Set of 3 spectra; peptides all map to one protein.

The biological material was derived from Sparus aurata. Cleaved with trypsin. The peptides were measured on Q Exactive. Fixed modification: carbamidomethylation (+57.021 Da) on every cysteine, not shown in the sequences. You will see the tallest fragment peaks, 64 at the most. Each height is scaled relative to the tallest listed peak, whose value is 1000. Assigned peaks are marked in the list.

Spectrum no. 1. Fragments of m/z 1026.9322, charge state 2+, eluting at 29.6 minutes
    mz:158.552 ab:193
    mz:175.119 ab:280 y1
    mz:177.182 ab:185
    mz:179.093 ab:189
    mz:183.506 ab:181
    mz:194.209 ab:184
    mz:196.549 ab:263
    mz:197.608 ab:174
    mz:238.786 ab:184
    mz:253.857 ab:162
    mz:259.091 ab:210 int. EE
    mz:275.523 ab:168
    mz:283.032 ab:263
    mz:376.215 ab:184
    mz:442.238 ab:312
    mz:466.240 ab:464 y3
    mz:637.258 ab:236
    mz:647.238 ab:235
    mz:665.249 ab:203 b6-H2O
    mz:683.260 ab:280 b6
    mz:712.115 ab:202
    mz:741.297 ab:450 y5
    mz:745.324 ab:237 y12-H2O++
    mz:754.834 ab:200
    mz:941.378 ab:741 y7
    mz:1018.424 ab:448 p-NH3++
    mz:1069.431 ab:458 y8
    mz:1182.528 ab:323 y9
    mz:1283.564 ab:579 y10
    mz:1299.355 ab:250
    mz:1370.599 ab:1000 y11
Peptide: EAEESHSTLQAECDQYR
Probability: 99%
Alternative assignments: none close

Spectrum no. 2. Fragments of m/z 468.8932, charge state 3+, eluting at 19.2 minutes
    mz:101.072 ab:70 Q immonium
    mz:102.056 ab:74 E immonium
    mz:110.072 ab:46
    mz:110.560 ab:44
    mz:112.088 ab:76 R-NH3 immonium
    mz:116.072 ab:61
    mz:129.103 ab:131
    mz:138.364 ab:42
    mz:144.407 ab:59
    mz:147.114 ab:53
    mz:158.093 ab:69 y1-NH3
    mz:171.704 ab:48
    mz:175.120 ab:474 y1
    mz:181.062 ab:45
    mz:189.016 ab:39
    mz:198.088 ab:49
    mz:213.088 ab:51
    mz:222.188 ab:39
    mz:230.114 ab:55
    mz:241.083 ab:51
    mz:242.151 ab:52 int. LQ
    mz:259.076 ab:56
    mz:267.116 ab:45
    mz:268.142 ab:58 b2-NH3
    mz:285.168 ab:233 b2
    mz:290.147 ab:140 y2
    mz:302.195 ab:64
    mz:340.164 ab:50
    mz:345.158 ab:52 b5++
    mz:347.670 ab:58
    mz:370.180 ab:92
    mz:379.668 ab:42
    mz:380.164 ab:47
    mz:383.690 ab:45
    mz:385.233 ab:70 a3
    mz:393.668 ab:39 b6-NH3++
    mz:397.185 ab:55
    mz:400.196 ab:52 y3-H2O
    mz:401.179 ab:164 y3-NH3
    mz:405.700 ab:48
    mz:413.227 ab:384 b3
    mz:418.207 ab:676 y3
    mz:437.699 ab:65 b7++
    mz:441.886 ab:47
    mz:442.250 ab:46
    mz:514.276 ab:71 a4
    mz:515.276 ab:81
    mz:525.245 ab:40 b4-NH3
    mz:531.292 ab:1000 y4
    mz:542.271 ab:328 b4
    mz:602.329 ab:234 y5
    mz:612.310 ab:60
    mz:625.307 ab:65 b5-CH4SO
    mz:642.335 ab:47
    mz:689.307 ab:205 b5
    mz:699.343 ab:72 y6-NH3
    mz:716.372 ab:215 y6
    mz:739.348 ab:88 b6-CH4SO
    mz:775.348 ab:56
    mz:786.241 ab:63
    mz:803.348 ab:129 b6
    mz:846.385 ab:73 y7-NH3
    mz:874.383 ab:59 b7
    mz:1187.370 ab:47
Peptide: RQQEM[+15.9949]NALQDR
Probability: 99%
Alternative assignments: none close

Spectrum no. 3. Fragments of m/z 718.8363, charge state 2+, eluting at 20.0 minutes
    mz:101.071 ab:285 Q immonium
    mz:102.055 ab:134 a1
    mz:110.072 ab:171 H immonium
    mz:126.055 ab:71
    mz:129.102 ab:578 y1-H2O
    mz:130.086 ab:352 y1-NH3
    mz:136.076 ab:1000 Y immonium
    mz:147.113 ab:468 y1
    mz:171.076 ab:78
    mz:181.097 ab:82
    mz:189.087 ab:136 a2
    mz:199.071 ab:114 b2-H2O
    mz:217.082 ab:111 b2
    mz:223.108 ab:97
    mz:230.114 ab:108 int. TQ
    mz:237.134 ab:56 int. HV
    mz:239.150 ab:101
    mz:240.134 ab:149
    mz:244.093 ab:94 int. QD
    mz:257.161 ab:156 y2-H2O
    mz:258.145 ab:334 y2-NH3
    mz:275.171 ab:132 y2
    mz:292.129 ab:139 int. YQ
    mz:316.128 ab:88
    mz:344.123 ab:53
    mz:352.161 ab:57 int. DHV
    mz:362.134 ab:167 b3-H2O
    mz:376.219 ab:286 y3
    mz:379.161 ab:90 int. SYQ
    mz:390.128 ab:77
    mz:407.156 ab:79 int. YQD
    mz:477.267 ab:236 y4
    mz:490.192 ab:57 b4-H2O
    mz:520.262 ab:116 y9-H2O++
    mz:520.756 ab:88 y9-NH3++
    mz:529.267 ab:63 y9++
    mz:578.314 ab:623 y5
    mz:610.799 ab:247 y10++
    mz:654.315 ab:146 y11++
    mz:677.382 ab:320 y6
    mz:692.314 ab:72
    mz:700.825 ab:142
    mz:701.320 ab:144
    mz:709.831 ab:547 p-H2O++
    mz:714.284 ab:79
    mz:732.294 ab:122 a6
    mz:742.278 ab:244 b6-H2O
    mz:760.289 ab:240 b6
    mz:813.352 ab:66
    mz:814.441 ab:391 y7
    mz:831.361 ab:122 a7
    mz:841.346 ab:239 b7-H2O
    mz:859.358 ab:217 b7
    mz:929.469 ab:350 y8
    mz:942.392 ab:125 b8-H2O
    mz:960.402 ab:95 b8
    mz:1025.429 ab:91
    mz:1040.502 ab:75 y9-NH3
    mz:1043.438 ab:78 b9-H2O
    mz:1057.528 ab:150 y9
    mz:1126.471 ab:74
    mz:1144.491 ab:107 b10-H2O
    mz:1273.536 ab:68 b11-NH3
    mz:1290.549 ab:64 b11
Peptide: ESYQDHVTTTQK
Probability: 99%
Alternative assignments: none close

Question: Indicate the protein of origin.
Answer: Ribosome binding protein 1a (RRBP1, A0A671YV38).

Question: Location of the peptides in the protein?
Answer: RQQEMNALQDR (416-426), ESYQDHVTTTQK (429-440), EAEESHSTLQAECDQYR (820-836).

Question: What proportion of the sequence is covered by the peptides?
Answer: The coverage comes to 40 of 1092 residues, or 4%.